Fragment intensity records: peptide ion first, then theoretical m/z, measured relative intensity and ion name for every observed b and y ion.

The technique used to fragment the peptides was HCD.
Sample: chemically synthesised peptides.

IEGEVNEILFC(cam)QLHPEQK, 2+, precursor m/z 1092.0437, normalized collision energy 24
243.134	5	b2
275.171	5	y2
300.155	3	b3
429.198	11	b4
501.267	100	y4
528.266	8	b5
638.326	28	y5
642.309	5	b6
751.410	7	y6
771.352	19	b7
828.414	7	y13++
877.948	12	y14++
879.468	7	y7
884.436	20	b8
942.470	3	y15++
970.980	25	y16++
997.520	12	b9
1018.991	5	b17++
1035.502	7	y17++
1039.499	32	y8
1144.589	5	b10
1186.567	45	y9
1299.651	41	y10
1304.619	5	b11
1412.735	19	y11
1432.678	2	b12
1541.778	6	y12
1545.762	11	b13
1655.821	19	y13
1682.821	30	b14
1754.889	2	y14
1908.916	3	b16

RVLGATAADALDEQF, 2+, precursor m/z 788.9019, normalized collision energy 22
166.086	11	y1
256.177	13	b2
294.145	90	y2
335.206	1	b7++
369.261	26	b3
370.724	3	b8++
423.187	19	y3
426.282	5	b4
428.238	21	b9++
463.756	57	b10++
497.319	27	b5
520.298	41	b11++
538.214	27	y4
577.812	68	b12++
598.367	25	b6
642.333	79	b13++
651.298	16	y5
669.404	35	b7
706.362	72	b14++
722.336	11	y6
740.441	48	b8
837.362	8	y7
855.468	40	b9
908.400	7	y8
926.505	64	b10
979.437	5	y9
1039.589	100	b11
1080.484	4	y10
1151.521	1	y11
1154.616	50	b12
1208.543	4	y12
1283.659	64	b13
1321.627	2	y13
1411.718	3	b14

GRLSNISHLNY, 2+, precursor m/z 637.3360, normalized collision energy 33
182.081	5	y1
214.130	3	b2
296.124	10	y2
364.706	3	b7++
409.208	3	y3
414.246	1	b4
433.236	100	b8++
489.778	39	b9++
528.289	8	b5
546.267	7	y4
546.799	51	b10++
633.299	4	y5
641.373	22	b6
728.405	94	b7
865.464	44	b8
947.458	2	y8
978.548	11	b9

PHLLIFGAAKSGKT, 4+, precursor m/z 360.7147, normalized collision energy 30
120.066	12	y1
231.147	1	b4++
235.119	100	b2
248.160	2	y2
260.658	2	y5++
289.496	2	y9+++
296.177	5	y6++
305.182	2	y3
331.695	6	y7++
348.203	45	b3
350.215	1	b10+++
360.206	32	y8++
433.740	17	y9++
461.287	38	b4
520.309	8	y5
574.371	7	b5
591.346	12	y6
662.383	6	y7
719.405	17	y8
866.473	2	y9

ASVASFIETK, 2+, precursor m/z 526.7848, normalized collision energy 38
147.113	59	y1
159.076	43	b2
248.160	61	y2
258.145	30	b3
377.203	46	y3
490.287	33	y4
637.356	19	y5
724.388	63	y6
795.425	100	y7
894.493	20	y8